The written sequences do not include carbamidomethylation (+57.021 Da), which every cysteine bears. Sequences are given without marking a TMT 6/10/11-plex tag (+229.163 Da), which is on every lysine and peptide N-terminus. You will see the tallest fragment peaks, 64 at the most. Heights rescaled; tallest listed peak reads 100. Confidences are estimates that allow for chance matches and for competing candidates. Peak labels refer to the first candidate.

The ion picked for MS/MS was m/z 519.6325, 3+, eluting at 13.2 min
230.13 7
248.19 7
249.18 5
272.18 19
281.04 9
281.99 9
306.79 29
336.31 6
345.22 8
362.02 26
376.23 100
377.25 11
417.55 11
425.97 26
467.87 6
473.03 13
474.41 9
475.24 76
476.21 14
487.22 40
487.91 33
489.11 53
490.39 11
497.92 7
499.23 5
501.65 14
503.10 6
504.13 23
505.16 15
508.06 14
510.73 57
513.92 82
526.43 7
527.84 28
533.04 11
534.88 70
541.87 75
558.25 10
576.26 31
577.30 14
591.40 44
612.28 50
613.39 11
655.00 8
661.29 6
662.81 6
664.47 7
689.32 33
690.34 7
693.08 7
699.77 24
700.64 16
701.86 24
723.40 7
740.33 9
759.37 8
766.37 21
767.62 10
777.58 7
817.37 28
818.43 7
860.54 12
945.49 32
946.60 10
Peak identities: {"376.23": "y1", "475.24": "y2", "612.28": "y3", "306.79": "y3^2", "740.33": "y4", "534.88": "y7^2", "489.11": "b3", "576.26": "b4", "689.32": "b5", "345.22": "b5^2", "817.37": "b6", "945.49": "b7", "541.87": "b8^2", "591.40": "b9^2", "723.40": "y4-17", "558.25": "b4-18", "336.31": "b5-18^2", "513.92": "p-18^3", "377.25": "y1 isotope", "476.21": "y2 isotope", "577.30": "b4 isotope", "613.39": "y3 isotope", "690.34": "b5 isotope", "818.43": "b6 isotope", "946.60": "b7 isotope"}
Candidates:
- SGDSIQQHVK: 99%
Chemical formula: C61[13C]8H115N17[15N]2O21; Theoretical neutral mass: 1555.8724 Da; Mass error: +2.1 ppm; Matched intensity: 59%; Bonds covered: 7 of 9; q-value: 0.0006

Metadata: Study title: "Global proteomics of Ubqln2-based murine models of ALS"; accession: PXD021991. The study's record names Homo sapiens and Mus musculus. The study asks how loss or mutation of the proteasome shuttle UBQLN2, linked to familial ALS/FTD, changes the proteome of mouse neural tissue. This dataset is one TMT10-plex of hippocampus from Ubqln2 knockout and wild-type littermate male mice. It was split into 12 high-pH reversed-phase fractions, each analysed by SPS-MS3. Sample conditions: material: hippocampus; tmt channels: Ubqln2 knockout and wild type littermates mixed; method: TMT10-plex SPS-MS3, Orbitrap Fusion; fraction: 2. Digestion of the proteins employed trypsin. Fragmented using CID. Fragments were measured at unit resolution, so match them within 0.5 m/z.